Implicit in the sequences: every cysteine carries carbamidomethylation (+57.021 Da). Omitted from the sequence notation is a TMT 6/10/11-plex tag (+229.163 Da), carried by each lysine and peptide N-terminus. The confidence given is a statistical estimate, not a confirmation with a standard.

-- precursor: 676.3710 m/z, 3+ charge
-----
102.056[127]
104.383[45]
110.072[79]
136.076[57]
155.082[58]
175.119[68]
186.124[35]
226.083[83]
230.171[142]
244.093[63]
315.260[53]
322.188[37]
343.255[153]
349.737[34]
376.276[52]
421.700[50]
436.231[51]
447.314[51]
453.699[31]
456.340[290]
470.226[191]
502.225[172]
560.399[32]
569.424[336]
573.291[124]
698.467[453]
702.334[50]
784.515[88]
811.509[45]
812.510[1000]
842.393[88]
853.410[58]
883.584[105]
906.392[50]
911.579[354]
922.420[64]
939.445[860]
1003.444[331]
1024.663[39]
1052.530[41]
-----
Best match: ILLENVIPGM[Oxidation]EHNFR
Estimated probability: 99%
Monoisotopic mass: 2026.0873 Da | Precursor error: +1.9 ppm | Explained intensity: 92% | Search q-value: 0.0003 | From protein: Metalloendopeptidase (LOC100699707, A0A669CGE3) | Species: Oreochromis niloticus | Measured neutral mass: 2026.091 Da | Order taken from the database: G9-M10
Fragment annotation: E immonium 102.06; H immonium 110.07; int. PG 155.08; y1 175.12; int. EN-H2O 226.08; intact tag 230.17; int. EN 244.09; a1 315.26; y2 322.19; b1 343.26; y7-CH4SO++ 421.70; y3 436.23; y7++ 453.70; b2 456.34; y8-CH4SO++ 470.23; y8++ 502.23; b3 569.42; y4 573.29; b4 698.47; y5 702.33; a5 784.52; b5 812.51; y7-CH4SO 842.39; a6 883.58; y7 906.39; b6 911.58; y8-CH4SO 939.45; y8 1003.44; b7 1024.66; y9-CH4SO 1052.53

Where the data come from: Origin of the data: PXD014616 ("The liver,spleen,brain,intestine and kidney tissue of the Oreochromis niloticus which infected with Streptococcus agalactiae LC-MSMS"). Biological source: Oreochromis niloticus niloticus. Nile tilapia were infected with a virulent Streptococcus agalactiae strain (HN016) or its attenuated passage-derived strain (YM001), alongside uninfected controls, to study how the pathogen causes acute meningitis. Host tissues were analysed by TMT-labelled quantitative proteomics with high-pH peptide fractionation. The proteins were cleaved with trypsin. Fragment spectra were generated by HCD and measured on Q Exactive.